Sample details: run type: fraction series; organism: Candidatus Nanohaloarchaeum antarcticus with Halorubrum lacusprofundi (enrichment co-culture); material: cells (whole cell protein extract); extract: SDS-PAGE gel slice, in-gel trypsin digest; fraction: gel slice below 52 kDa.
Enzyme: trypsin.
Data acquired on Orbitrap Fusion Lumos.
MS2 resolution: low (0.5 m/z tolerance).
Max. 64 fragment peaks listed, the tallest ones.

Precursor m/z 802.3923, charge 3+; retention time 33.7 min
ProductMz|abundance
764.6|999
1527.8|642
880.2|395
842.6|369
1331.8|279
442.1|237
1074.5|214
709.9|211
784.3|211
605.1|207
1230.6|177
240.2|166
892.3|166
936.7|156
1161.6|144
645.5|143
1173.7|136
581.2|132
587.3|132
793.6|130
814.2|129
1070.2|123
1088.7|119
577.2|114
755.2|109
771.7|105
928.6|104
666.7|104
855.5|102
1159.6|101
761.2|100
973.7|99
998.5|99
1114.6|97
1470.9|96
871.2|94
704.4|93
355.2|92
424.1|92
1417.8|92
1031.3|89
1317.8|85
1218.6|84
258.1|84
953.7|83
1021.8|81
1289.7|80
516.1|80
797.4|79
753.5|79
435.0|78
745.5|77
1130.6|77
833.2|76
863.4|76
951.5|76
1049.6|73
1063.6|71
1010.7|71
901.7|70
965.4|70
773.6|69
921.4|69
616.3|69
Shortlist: {"EQSDYVGVPVTGPFKAE[Carbamidomethyl]AYKY": 0.45, "EQSDYVGVPVTGPFKAEAYK[Carbamidomethyl]Y": 0.20, "EQSDYVGVPVTGPFK[Carbamidomethyl]AEAYKY": 0.10}
Positional isomers that this scan does not fully resolve.
Annotated peaks for the first candidate: 240.2 [b2-H2O], 258.1 [b2], 587.3 [y9^2+], 616.3 [y10^2+], 666.7 [y11^2+], 704.4 [b6-H2O], 764.6 [y13^2+], 784.3 [y6-NH3], 814.2 [y14^2+], 842.6 [y15^2+], 892.3 [y16^2+], 973.7 [y17^2+], 1031.3 [y18^2+], 1074.5 [b10 or y19^2+], 1173.7 [y9], 1230.6 [y10], 1331.8 [y11], 1527.8 [y13]